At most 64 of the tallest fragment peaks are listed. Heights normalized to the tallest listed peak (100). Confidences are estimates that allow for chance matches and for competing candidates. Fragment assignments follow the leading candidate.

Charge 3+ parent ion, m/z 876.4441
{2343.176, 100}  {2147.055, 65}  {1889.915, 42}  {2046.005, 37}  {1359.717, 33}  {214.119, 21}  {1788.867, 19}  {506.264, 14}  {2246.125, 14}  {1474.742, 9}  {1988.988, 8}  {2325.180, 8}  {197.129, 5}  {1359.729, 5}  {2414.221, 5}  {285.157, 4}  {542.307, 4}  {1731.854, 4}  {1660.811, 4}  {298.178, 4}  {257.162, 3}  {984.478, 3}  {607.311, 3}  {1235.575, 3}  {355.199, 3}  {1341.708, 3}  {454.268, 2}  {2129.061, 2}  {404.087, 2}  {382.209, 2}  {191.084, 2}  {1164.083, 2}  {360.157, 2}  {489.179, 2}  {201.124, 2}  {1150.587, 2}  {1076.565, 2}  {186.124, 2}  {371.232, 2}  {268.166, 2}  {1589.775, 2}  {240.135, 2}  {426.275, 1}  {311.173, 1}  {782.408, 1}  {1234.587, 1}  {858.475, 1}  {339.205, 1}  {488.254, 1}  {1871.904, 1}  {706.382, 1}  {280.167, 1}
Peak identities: 186.124 -> a3, 197.129 -> int(PV), 201.124 -> int(VT), 214.119 -> b3, 257.162 -> a4, 268.166 -> int(VAP), 280.167 -> int(PVT-H2O), 285.157 -> b4, 298.178 -> int(PVT), 355.199 -> int(PVTG), 382.209 -> b5, 454.268 -> int(PVTGV), 488.254 -> int(PTAAF), 1341.708 -> y13-H2O, 1359.717 -> y13, 1474.742 -> y14, 1589.775 -> y15, 1660.811 -> y16, 1731.854 -> y17, 1788.867 -> y18, 1871.904 -> y19-H2O, 1889.915 -> y19, 1988.988 -> y20, 2046.005 -> y21, 2129.061 -> y22-H2O, 2147.055 -> y22, 2246.125 -> y23, 2325.180 -> y24-H2O, 2343.176 -> y24, 2414.221 -> y25
Sequence: GGVAPVTGVTGAADDQRPTGTGPTAAFR (confidence 90%)
Chemical formula: C111H179N35O39
Theoretical neutral mass: 2626.3099 Da
Precursor mass error: +0.2 ppm
Backbone bonds with an ion: 13 of 27
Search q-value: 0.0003
Source protein: Acetyl-coenzyme A synthetase (acsA1, A0ABY3YVV4)
Organism: Streptomyces rimosus
Neutral mass: 2626.310 Da
Order not fixed by the main ion series: G1-V3, Q16-R28

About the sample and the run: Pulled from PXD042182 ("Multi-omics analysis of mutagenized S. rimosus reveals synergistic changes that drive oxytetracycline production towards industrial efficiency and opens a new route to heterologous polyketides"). Sample species: Streptomyces rimosus subsp. rimosus. The sample: material: cells. The proteins were cleaved with trypsin. Source instrument: Q Exactive HF. Multiply charged fragments may be listed at their singly charged m/z, since the data were charge-deconvoluted.